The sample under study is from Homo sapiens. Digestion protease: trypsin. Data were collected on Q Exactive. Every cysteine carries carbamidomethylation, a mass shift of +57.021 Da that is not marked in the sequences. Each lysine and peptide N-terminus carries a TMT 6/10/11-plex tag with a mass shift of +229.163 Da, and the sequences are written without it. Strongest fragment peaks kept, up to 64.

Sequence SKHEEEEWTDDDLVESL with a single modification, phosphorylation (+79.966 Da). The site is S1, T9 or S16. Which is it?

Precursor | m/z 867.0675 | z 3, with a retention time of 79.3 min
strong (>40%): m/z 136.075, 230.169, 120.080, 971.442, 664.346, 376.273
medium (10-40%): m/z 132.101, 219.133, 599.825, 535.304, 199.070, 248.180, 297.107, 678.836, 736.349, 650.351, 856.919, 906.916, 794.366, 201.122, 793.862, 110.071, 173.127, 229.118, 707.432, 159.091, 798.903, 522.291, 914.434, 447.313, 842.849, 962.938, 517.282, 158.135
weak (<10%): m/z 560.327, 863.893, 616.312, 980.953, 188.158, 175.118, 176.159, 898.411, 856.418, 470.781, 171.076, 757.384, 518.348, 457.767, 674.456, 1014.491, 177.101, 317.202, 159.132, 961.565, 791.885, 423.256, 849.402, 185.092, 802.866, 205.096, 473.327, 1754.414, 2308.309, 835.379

The evidence from y(2) at 219.133 and y(5) at 560.327 fits T9 and not S16. For b(5) 2+ at 535.304, b(6) 2+ at 599.825 and b(7) 2+ at 664.346, T9 gives a match and placement on S1 gives none. The site is T9: SKHEEEEWT(ph)DDDLVESL.

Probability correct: 99%
Matched peaks: 230.17: intact tag; 971.44: b(12)-H3PO4 2+; 664.35: b(7) 2+; 132.10: y(1); 219.13: y(2); 599.83: b(6) 2+; 535.30: b(5) 2+; 856.92: b(10)-H3PO4 2+ M+1; 201.12: y(2)-H2O; 110.07: imm. H; 159.09: imm. W; 798.90: b(9)-H3PO4 2+; 560.33: y(5); 856.42: b(10)-H3PO4 2+; 470.78: b(4) 2+; 757.38: b(8) 2+; 674.46: b(2); 317.20: b(1)